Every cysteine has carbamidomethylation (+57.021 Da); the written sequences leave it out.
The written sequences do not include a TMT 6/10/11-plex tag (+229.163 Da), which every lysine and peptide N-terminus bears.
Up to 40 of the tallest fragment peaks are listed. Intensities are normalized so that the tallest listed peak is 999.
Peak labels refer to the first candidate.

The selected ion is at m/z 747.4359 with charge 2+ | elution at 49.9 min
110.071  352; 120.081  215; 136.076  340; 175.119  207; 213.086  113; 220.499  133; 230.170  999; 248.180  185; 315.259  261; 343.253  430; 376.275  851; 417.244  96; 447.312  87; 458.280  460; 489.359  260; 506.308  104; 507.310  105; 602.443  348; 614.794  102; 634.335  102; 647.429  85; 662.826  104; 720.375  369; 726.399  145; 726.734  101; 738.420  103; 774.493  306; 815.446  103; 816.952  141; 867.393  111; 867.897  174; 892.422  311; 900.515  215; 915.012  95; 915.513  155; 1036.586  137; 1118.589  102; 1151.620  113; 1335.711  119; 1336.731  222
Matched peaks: 376.275 (y1), 489.359 (y2), 602.443 (y3), 774.493 (y5), 1036.586 (y7), 1151.620 (y8), 343.253 (b1), 458.280 (b2), 720.375 (b4), 892.422 (b6), 1118.589 (b8), 315.259 (a1), 738.420 (parent-H2O^2), 120.081 (immonium F), 230.170 (cleaved tag)
Assignment: IDFDGDLLK
Conf.: 99%
Elemental formula: C63[13C]8H114N12[15N]2O20
Share of listed intensity explained: 59%
Bond coverage: 6 of 8
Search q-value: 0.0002
Neutral mass: 1492.857 Da

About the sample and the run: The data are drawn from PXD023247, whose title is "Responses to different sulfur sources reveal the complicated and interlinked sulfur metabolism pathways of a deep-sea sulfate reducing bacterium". Taxonomy: Oceanidesulfovibrio marinus. Proteolysis: trypsin. Mass spectrometer Q Exactive Plus, fragmentation HCD.